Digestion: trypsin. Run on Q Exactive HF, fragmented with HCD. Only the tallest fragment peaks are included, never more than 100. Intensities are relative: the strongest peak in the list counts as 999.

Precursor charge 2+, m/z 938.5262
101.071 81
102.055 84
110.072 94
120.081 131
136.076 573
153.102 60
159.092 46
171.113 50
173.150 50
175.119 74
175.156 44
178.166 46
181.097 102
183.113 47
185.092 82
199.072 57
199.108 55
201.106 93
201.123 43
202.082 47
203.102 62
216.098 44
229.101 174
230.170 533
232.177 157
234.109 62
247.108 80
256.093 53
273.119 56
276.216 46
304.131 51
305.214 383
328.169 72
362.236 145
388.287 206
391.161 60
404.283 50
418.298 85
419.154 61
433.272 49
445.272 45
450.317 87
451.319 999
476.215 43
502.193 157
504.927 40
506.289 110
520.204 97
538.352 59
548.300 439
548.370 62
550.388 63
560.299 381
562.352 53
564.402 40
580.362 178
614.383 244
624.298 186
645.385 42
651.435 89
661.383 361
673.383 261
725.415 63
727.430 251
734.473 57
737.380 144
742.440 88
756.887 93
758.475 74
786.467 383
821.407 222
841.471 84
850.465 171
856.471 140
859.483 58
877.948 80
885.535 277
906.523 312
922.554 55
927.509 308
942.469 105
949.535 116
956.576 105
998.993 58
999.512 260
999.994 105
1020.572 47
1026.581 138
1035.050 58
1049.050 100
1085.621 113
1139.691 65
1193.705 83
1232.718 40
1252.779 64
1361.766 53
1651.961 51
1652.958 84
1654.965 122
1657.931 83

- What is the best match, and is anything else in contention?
  [TMTpro]-GM[Oxidation]DLLVAEFEK[TMTpro]
Match probability: 99%
Other contenders: none in contention

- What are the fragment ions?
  {"immonium E": 102.06, "immonium F": 120.08, "whole tag": 305.21, "b1": 362.24, "b2-CH4SO": 445.27, "y1": 451.32, "b3-CH4SO": 560.30, "y2-H2O": 562.35, "y2": 580.36, "b3": 624.30, "b4-CH4SO": 673.38, "y3": 727.43, "b4": 737.38, "b5-CH4SO": 786.47, "b5": 850.47, "y4": 856.47, "b6-CH4SO": 885.54, "p-CH4SO++": 906.52, "y5": 927.51, "b6": 949.54, "b7-CH4SO": 956.58, "b7": 1020.57, "y6": 1026.58, "b8-CH4SO": 1085.62}

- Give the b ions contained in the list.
  b1, b3, b4, b5, b6 and b7.